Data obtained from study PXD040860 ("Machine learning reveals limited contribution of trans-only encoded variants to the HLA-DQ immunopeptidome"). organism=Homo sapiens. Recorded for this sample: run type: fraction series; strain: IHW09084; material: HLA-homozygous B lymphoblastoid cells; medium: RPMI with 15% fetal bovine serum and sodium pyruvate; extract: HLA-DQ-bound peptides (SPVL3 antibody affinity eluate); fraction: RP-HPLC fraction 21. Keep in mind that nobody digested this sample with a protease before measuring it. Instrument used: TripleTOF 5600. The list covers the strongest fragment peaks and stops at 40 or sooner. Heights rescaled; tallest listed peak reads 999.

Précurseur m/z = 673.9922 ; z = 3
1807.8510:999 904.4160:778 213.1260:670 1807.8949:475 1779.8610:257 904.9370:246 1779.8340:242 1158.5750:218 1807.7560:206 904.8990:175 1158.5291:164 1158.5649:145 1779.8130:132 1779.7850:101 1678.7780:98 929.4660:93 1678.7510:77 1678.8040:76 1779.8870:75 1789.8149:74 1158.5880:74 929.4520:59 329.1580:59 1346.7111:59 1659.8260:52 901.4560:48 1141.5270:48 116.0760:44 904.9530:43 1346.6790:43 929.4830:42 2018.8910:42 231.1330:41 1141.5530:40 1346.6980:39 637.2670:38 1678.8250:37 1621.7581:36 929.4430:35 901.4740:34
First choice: GRDLNRSFPDQFSTGEPP
Estimated confidence: 0.90
Explained intensity: 47%
Cleavages seen: 5 of 17
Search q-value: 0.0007
Observed mass: 2018.955 Da
Annotation:
ion	m/z
b16	1807.8510
b16 2+	904.4160
y2	213.1260
b10	1158.5649
b15	1678.8040
b16-H2O	1789.8149
b8-NH3	929.4520
b3	329.1580
b10-NH3	1141.5270
b14	1621.7581